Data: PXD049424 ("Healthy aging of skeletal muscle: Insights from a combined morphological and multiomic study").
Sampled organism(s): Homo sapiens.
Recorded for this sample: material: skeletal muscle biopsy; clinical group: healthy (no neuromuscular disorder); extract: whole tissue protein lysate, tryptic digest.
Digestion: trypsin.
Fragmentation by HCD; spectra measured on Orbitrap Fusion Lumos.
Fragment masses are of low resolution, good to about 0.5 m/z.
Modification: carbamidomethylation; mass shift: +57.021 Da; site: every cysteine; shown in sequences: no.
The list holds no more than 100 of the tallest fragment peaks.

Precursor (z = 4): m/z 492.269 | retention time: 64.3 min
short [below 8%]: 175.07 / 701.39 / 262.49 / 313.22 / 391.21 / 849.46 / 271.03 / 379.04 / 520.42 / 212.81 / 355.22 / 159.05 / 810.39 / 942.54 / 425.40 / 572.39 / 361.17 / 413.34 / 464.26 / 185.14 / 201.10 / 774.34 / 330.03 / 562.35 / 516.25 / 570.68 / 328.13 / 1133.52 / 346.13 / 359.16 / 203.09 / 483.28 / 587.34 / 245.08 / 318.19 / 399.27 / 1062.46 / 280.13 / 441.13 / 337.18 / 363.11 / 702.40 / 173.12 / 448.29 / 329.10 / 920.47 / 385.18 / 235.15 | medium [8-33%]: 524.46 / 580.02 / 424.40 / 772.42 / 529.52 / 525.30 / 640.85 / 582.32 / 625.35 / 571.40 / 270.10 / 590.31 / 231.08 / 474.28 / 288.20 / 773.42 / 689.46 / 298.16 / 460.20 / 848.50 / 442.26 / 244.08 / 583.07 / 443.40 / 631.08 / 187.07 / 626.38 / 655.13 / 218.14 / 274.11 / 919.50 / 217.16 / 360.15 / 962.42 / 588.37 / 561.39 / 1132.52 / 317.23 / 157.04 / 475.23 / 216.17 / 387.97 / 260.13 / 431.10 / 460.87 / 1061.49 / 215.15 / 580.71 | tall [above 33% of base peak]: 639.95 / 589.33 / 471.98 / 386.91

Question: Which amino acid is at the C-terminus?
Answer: Residue: lysine (K).

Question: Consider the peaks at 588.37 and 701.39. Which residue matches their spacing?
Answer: The peaks are 113.02 apart, matching leucine or isoleucine (L/I) with residue mass 113.08.

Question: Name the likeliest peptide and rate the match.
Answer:
  KLLSFVDDEAFIRDVAK (probable, 90%)

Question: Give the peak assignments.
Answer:
201.10 y2-NH3+
218.14 y2+
317.23 y3+
355.22 b3+
442.26 b4+
524.46 b9++
561.39 a5+
571.40 b5-H2O+ or y5-NH3+
582.32 y10++
588.37 y5+
589.33 b5+
590.31 b5+ 13C
639.95 y11++
689.46 y12++
701.39 y6+
848.50 y7+
849.46 y7+ 13C
919.50 y8+ or y16++

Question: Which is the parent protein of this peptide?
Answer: Glycogen phosphorylase, muscle form (PYGM, P11217), residues 521 to 537.